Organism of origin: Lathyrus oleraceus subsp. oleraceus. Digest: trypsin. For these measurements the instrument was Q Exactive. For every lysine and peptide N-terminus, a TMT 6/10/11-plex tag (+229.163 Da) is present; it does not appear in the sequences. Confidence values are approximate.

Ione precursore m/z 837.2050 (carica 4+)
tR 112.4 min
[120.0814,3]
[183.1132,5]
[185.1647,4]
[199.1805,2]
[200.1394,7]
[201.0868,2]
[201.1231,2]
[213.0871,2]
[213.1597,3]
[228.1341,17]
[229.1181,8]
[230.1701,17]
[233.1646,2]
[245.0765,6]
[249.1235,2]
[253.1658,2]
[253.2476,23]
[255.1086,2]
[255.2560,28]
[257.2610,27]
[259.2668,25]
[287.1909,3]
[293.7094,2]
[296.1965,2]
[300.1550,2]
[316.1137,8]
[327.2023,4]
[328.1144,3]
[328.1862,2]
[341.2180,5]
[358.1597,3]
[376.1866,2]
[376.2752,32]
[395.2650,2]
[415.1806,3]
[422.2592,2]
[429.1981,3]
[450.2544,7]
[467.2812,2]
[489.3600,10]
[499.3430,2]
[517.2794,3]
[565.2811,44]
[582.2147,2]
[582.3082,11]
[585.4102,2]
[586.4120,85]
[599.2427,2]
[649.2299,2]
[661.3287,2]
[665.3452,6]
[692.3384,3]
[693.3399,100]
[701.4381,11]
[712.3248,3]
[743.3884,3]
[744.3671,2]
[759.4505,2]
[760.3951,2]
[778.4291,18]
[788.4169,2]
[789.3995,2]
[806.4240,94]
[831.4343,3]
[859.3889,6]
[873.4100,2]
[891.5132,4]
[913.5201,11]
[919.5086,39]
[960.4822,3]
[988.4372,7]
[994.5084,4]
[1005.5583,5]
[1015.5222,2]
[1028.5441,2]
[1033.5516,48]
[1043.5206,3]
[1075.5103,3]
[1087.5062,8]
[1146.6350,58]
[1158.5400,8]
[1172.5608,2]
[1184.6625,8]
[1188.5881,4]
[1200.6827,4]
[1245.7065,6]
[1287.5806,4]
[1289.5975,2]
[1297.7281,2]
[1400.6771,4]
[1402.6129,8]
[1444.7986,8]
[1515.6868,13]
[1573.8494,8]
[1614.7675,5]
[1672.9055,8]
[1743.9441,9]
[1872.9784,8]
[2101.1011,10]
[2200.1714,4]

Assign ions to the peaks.
376.2752 y1 +K, 489.3600 y2 +L, 586.4120 y3 +P, 293.7094 y3++, 701.4381 y4 +D, 913.5201 y6 +PD, 1028.5441 y7 +D, 1297.7281 y9 +LR, 1444.7986 y10 +F, 1573.8494 y11 +E, 1672.9055 y12 +V, 1743.9441 y13 +A, 1872.9784 y14 +E, 994.5084 y15++ +D, 2101.1011 y16 +L, 2200.1714 y17 +V, 287.1909 b1 +G, 450.2544 b2 +Y, 565.2811 b3 +D, 693.3399 b4 +Q, 806.4240 b5 +L, 919.5086 b6 +L, 1033.5516 b7 +N, 1146.6350 b8 +L, 1245.7065 b9 +V, 788.4169 b5-H2O, 789.3995 b5-NH3, 422.2592 a2, 665.3452 a4, 778.4291 a5, 891.5132 a6, 1005.5583 a7, 185.1647 int(LV-CO), 200.1394 int(LN-CO), 201.0868 int(EA), 201.1231 int(LD-CO), 213.0871 int(DP), 213.1597 int(LV), 228.1341 int(LN), 229.1181 int(LD), 245.0765 int(DE), 300.1550 int(EAV), 316.1137 int(DEA), 327.2023 int(NLV), 328.1144 int(DPD), 328.1862 int(VLD), 341.2180 int(LLN), 358.1597 int(LDE), 376.1866 int(VEF), 415.1806 int(DEAV), 429.1981 int(LDEA), 120.0814 immonium F, 230.1701 cleaved tag

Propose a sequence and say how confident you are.
GYDQLLNLVLDEAVEFLRDPDDPLK
How sure: 0.99

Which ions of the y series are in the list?
y1, y2, y3, y4, y6, y7, y9, y10, y11, y12, y13, y14, y15, y16 and y17.

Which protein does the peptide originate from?
Sm-like protein lsm7 (KIW84_044960, A0A9D5AR30, Pisum sativum), residues 47 to 71.

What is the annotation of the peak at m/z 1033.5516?
Peak m/z 1033.5516 -> b7: the first 7 residues (GYDQLLN), charge 1+.

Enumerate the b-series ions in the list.
b1, b2, b3, b4, b5, b6, b7, b8 and b9.